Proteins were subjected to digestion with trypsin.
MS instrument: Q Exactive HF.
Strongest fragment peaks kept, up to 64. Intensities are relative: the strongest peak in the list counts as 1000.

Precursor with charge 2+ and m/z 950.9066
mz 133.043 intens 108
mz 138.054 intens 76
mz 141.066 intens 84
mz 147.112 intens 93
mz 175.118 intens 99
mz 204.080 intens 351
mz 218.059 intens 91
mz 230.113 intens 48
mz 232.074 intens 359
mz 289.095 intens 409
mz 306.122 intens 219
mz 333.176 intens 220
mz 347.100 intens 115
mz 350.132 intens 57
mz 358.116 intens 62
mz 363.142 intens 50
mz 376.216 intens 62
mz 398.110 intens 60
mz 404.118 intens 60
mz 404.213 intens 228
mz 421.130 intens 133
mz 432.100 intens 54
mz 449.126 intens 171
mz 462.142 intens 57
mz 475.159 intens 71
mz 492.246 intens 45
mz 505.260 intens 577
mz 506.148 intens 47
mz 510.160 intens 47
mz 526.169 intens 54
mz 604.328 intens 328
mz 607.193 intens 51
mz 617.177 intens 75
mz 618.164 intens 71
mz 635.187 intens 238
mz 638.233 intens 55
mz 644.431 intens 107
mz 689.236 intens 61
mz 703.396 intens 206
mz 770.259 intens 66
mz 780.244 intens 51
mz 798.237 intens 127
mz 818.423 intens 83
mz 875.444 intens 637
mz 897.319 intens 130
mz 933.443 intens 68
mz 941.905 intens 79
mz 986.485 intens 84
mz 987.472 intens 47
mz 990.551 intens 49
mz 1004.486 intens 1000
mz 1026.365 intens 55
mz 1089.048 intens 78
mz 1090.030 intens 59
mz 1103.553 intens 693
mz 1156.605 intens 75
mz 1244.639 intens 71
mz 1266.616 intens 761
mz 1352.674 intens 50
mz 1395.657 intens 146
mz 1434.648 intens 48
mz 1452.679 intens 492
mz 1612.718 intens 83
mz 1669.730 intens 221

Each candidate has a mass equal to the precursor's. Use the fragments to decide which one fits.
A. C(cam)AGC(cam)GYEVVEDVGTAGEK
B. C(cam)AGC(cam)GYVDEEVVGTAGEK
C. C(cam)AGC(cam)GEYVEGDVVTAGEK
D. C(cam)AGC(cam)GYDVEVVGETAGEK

Best fit: C
How many b and y ions does each candidate match? 15 for A, 12 for B, 22 for C and 12 for D.

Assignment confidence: near certain
Identified fragments: 133.04 a1; 147.11 y1; 204.08 a2; 218.06 GC(cam) internal; 230.11 TAG internal; 232.07 b2; 289.10 b3; 333.18 y3; 347.10 C(cam)GE internal; 350.13 GEY internal; 404.21 y4; 421.13 a4; 449.13 b4; 505.26 y5; 506.15 b5; 510.16 C(cam)GEY internal; 604.33 y6; 607.19 a6; 617.18 b6-18; 635.19 b6; 703.40 y7; 780.24 b7-18; 818.42 y8; 875.44 y9; 897.32 b8; 941.91 precursor-18^2+; 1004.49 y10; 1026.37 b9; 1103.55 y11; 1266.62 y12; 1395.66 y13; 1452.68 y14; 1612.72 y15; 1669.73 y16